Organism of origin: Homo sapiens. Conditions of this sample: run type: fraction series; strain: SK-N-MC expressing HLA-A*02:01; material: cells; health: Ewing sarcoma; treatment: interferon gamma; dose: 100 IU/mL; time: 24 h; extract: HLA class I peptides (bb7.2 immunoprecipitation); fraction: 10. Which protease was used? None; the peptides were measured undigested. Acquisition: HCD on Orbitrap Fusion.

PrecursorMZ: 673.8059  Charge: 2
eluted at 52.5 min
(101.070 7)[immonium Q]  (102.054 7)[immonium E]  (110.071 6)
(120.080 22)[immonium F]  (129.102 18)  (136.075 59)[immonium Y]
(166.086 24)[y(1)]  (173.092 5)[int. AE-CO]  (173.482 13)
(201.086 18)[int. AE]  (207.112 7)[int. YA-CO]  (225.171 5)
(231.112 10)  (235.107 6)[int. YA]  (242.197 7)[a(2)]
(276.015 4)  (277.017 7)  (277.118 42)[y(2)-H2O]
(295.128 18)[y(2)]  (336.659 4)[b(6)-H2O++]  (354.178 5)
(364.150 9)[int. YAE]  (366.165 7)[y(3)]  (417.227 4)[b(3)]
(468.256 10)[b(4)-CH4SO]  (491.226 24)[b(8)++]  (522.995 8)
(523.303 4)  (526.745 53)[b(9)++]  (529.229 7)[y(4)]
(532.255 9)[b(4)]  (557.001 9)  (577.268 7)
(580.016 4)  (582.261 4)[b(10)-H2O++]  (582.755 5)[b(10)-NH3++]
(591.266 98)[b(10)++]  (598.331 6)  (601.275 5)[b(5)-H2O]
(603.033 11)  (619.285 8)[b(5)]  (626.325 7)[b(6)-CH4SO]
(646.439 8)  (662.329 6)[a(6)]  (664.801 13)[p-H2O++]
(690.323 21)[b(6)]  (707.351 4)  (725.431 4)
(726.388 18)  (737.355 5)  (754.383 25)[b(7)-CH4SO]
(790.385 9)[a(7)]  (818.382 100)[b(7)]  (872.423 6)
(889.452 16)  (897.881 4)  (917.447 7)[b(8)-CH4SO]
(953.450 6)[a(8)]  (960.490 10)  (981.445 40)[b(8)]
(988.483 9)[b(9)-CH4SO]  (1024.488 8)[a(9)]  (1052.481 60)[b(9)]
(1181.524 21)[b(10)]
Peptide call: RIM[Oxidation]DSAQYAEF (prob. 99%)
Modified residues: oxidation on M3
Elemental formula: C58H87N15O20S
Calculated mass: 1345.5973 Da
Intensity explained: 81%
Bonds covered: 8 of 10
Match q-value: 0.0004
Protein match: Transcription initiation protein SPT3 homolog (SUPT3H, O75486)
Protein positions: 175-185